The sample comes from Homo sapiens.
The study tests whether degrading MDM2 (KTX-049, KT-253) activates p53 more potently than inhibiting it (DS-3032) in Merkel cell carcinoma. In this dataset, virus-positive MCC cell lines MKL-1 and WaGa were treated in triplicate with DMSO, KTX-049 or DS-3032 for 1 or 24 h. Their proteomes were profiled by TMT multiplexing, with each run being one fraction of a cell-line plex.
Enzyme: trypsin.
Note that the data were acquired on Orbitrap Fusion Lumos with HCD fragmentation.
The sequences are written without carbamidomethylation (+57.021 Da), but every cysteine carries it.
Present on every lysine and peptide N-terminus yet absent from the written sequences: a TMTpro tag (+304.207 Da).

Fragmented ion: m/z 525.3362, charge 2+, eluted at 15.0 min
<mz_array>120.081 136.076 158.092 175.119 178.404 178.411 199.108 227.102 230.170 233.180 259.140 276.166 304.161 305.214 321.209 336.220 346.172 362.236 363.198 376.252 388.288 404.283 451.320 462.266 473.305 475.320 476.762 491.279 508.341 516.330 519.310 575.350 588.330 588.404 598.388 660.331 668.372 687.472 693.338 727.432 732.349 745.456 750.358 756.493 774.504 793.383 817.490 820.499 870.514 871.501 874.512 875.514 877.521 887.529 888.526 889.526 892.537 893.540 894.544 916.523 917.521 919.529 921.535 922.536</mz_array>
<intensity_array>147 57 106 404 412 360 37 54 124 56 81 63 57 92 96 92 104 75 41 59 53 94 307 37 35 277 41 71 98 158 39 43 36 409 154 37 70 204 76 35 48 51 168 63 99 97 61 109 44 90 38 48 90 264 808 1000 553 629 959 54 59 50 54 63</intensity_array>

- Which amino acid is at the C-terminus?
  Residue: arginine (R).

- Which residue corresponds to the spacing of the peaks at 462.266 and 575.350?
  The difference is 113.084, which corresponds to leucine or isoleucine (L/I), residue mass 113.084.

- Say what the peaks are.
  588.40 = b(3), 175.12 = y(1), 475.32 = b(2), 687.47 = b(4), 516.33 = parent-H2O(2+), 158.09 = y(1)-NH3, 346.17 = y(3)-NH3, 774.50 = b(5), 305.21 = cleaved tag, 259.14 = y(2)-NH3, 362.24 = b(1), 756.49 = b(5)-H2O, 276.17 = y(2), 575.35 = y(5), 363.20 = y(3), 462.27 = y(4)

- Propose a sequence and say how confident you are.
  GIIVSTR
Match confidence: 0.99

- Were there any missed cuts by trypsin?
  No, none.

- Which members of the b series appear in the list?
  b1, b2, b3, b4 and b5.

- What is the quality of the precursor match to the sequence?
  The theoretical m/z is 525.3355, which gives an error of +1.2 ppm.